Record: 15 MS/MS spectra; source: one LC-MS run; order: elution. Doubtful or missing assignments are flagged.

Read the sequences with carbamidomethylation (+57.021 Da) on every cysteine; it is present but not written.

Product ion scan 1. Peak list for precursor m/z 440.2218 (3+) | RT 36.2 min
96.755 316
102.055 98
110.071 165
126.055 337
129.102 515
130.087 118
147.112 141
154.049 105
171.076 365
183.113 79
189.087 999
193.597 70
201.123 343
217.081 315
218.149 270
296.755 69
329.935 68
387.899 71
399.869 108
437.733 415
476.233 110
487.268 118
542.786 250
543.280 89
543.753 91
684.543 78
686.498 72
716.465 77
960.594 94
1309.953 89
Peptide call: no reliable match

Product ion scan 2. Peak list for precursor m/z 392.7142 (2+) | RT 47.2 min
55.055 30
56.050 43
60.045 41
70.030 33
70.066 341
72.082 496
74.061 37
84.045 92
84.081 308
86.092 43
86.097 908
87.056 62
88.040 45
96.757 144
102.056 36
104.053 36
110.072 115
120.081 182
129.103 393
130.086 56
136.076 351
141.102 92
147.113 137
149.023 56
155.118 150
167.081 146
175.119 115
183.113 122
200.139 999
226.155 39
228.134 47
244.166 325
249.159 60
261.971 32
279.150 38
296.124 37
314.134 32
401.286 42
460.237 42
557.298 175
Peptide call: NIPSEPK (weak)
Interpreted peaks: [(60.05, "immonium S"), (70.07, "immonium P"), (84.05, "immonium E-H2O"), (84.08, "immonium K-NH3"), (86.10, "immonium L/I"), (87.06, "a1"), (102.06, "immonium E"), (129.10, "y1-H2O"), (130.09, "y1-NH3"), (147.11, "y1"), (200.14, "a2"), (226.16, "y2-H2O"), (228.13, "b2"), (244.17, "y2"), (279.15, "y5²⁺"), (296.12, "int PSE-H2O"), (314.13, "int PSE"), (460.24, "y4"), (557.30, "y5")]

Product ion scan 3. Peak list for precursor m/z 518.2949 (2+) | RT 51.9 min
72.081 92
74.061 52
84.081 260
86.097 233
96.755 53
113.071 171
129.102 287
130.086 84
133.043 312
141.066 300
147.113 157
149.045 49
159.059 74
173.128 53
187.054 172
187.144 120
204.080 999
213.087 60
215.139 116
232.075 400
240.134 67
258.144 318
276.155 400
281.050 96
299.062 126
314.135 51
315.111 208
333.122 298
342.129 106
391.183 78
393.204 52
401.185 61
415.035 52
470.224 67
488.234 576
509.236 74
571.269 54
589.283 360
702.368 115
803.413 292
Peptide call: KGVAYLQEK (weak)
Interpreted peaks: [(72.08, "immonium V"), (84.08, "immonium K-NH3"), (86.10, "immonium L/I"), (129.10, "y1-H2O"), (130.09, "y1-NH3"), (147.11, "y1"), (258.14, "y2-H2O"), (276.16, "y2")]
Looks chimeric with: CATITPDEK, charge 2, m/z 517.74; its peaks: b2 232.08, b3 333.12, y3 391.18, y4 488.23, y5 589.28, y6 702.37, y7 803.41

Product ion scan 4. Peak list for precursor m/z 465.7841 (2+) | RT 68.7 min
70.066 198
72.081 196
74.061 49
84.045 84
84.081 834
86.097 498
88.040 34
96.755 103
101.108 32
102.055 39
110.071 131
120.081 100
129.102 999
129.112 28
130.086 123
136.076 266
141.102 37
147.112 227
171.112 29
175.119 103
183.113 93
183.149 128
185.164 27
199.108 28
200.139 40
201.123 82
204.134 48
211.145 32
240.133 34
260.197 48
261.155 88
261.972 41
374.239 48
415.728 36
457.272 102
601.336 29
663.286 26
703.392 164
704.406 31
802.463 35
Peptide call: KVSLELGGK (strong)
Chemical formula: C41H75N11O13; Backbone bonds with an ion: 6 of 8; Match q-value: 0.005; Order not fixed by the main ion series: S3-E5
Interpreted peaks: [(72.08, "immonium V"), (84.05, "immonium E-H2O"), (84.08, "immonium K-NH3"), (86.10, "immonium L/I"), (101.11, "a1"), (102.06, "immonium E"), (129.10, "y1-H2O"), (130.09, "y1-NH3"), (147.11, "y1"), (204.13, "y2"), (211.15, "b2-NH3"), (261.16, "y3"), (374.24, "y4"), (457.27, "parent-NH3²⁺"), (703.39, "y7"), (802.46, "y8")]

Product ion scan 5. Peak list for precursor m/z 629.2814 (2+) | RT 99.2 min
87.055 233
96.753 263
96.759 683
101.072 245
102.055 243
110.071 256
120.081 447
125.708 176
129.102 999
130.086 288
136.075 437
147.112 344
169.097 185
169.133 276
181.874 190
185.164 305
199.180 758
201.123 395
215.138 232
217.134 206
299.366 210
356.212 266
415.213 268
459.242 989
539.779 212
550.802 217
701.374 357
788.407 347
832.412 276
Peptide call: no peptide assigned

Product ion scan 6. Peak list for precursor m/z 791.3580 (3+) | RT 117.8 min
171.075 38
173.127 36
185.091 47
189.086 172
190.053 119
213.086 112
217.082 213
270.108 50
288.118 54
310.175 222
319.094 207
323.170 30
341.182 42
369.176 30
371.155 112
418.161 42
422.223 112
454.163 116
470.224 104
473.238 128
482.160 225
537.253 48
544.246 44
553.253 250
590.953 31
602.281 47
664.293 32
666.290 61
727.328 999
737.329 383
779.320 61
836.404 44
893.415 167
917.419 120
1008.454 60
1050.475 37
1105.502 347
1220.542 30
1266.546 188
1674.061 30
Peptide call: none found

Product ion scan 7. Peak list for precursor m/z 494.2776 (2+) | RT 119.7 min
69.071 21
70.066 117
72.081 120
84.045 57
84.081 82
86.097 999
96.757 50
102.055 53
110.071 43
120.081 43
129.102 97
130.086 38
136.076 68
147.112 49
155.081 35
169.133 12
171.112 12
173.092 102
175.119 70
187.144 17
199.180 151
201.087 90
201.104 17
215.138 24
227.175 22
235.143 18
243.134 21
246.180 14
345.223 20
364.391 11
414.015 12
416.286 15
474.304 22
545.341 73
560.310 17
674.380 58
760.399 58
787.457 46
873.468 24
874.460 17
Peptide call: AELETVGIR (moderate)
Interpreted peaks: [(72.08, "immonium V"), (84.05, "immonium E-H2O"), (86.10, "immonium L/I"), (102.06, "immonium E"), (171.11, "int GI"), (173.09, "a2"), (175.12, "y1"), (201.09, "b2"), (215.14, "int EL-CO"), (243.13, "int EL"), (345.22, "y3"), (545.34, "y5"), (674.38, "y6"), (787.46, "y7")]

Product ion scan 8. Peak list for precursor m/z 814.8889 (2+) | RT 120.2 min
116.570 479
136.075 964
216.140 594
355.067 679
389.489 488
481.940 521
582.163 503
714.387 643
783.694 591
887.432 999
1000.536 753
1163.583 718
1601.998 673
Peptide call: YSSQYLDQNNQLR (moderate)
Interpreted peaks: [(136.08, "immonium Y"), (887.43, "y7"), (1000.54, "y8"), (1163.58, "y9")]

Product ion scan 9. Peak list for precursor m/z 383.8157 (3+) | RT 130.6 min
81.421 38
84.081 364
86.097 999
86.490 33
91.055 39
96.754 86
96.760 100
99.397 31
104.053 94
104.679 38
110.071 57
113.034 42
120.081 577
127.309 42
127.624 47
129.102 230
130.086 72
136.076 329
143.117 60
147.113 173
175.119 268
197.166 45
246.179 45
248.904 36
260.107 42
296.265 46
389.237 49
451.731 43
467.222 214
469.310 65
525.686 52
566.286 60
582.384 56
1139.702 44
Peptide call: no confident match

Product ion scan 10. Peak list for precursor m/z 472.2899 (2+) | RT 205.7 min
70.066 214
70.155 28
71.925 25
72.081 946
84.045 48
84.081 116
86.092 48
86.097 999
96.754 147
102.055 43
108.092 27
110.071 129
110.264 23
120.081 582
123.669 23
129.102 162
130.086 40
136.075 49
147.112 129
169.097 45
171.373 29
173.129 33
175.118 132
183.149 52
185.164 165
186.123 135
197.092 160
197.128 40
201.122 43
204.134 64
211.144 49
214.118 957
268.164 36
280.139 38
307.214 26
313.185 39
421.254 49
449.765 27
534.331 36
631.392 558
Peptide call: VNVPIVFR (weak)
Interpreted peaks: [(70.07, "immonium P"), (72.08, "immonium V"), (86.10, "immonium L/I"), (120.08, "immonium F"), (175.12, "y1"), (183.15, "int PI-CO"), (186.12, "a2"), (197.09, "b2-NH3"), (197.13, "int VP"), (211.14, "int PI"), (214.12, "b2"), (313.19, "b3"), (421.25, "y3"), (631.39, "y5")]

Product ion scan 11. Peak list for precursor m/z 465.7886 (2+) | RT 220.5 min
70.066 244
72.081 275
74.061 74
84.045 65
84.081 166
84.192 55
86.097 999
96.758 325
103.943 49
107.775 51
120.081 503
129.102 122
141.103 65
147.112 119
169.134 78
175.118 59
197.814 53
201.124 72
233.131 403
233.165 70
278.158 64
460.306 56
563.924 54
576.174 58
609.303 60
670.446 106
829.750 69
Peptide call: none found

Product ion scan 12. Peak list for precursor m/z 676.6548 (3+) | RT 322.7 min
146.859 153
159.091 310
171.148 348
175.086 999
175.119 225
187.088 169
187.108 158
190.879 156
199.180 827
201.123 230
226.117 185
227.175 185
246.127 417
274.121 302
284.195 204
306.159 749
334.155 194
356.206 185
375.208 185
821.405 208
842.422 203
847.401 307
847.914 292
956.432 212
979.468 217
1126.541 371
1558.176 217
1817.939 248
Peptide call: unassigned

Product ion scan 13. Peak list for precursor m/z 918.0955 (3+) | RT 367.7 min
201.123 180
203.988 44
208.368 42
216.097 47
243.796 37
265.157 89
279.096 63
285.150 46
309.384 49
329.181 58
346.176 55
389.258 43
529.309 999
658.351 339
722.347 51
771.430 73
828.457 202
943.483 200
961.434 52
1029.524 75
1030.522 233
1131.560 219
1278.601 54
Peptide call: none found

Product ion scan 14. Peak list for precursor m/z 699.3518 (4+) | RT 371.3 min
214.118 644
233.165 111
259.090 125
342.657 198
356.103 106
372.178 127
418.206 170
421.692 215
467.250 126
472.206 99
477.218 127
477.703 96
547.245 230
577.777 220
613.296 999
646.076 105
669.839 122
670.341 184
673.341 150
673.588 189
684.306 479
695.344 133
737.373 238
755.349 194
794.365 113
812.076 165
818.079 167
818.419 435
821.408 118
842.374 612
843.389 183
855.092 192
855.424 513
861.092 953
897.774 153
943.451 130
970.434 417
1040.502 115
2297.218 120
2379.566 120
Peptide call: none found

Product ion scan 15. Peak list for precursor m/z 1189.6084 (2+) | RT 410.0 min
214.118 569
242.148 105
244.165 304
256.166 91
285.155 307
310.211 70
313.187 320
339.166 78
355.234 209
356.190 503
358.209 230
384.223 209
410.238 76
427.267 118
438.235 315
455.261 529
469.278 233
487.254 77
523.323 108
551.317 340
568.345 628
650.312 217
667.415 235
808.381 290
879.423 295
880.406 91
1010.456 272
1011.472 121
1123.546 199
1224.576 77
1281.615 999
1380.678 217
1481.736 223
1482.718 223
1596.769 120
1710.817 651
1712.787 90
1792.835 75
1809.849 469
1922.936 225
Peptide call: no confident match

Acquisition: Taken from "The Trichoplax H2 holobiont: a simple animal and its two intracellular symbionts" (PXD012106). Organism: Trichoplax sp. H2. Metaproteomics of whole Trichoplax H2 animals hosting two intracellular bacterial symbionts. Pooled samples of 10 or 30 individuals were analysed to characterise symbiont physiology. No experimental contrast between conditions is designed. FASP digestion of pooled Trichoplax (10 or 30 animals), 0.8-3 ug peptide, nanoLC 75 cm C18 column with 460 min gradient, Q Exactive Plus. Sample conditions: material: whole animals. Enzyme used for proteolysis: trypsin. The data were collected using HCD fragmentation.